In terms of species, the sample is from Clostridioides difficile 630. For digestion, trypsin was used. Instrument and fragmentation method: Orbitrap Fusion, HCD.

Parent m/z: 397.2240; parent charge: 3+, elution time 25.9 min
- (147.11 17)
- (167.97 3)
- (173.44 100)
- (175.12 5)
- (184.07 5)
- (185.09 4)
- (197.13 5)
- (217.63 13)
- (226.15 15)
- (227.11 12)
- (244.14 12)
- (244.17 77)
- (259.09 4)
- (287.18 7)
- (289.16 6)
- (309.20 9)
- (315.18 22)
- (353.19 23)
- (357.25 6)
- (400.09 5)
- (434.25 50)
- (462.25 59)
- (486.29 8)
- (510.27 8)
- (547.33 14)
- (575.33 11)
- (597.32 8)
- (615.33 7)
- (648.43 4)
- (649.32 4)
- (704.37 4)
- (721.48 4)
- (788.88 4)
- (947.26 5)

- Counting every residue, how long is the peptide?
  10 residues.

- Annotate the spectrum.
  y1 147.11, y2-H2O 226.15, b2-NH3 227.11, b2 244.14, y2 244.17, int. EE 259.09, a3 287.18, b3 315.18, y3 357.25, a4 434.25, b4 462.25, y4 486.29, a5 547.33, b5 575.33, y5-H2O 597.32, y5 615.33, b6 704.37

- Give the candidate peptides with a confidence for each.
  {"SRAFIEELPK": 0.99}